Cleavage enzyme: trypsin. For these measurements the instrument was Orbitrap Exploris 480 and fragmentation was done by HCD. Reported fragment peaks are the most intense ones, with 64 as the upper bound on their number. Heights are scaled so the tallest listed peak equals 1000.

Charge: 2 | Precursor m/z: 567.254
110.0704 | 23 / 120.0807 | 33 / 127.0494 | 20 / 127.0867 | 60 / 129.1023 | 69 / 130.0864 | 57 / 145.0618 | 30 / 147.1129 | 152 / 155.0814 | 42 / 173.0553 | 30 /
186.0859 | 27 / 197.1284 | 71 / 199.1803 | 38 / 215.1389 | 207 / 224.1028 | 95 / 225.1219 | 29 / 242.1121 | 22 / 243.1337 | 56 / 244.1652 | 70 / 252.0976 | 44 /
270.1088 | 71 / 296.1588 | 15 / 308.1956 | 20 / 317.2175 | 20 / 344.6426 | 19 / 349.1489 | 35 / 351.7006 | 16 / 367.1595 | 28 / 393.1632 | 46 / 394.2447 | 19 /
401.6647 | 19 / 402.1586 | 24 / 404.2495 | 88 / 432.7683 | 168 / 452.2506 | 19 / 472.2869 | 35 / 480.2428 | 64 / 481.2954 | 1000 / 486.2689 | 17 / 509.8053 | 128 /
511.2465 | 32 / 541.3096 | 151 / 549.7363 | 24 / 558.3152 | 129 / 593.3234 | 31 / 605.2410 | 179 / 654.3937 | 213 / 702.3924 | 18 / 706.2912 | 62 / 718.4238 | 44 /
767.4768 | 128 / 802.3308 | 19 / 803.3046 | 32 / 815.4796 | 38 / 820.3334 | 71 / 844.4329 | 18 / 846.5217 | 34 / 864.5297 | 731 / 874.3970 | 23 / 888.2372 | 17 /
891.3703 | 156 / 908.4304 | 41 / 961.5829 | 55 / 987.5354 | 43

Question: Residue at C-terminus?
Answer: That is lysine (K).

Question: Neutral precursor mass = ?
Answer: The m/z less the proton mass (1.00728), all multiplied by 2, is 1132.493 Da.

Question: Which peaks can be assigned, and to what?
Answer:
- y1-H2O, 129.1023
- y1-NH3, 130.0864
- y1, 147.1129
- a2, 215.1389
- b2-H2O, 225.1219
- b2, 243.1337
- y2, 244.1652
- b3-H2O, 296.1588
- y6-H2O(2+), 344.6426
- y3, 393.1632
- y7-H2O(2+), 401.6647
- y7-NH3(2+), 402.1586
- b5-H2O, 511.2465
- y5, 605.2410
- y6, 706.2912
- y7-NH3, 803.3046
- y7, 820.3334
- y8, 891.3703

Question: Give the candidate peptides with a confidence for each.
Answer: {"ELANTPDC[Methylthio]PK": "99%"}

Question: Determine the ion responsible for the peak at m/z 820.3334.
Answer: That peak, m/z 820.3334, is y7: the last 7 residues (NTPDCPK), charge 1+.

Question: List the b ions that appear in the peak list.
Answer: b2.

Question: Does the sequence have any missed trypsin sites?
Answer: Missed sites: 0.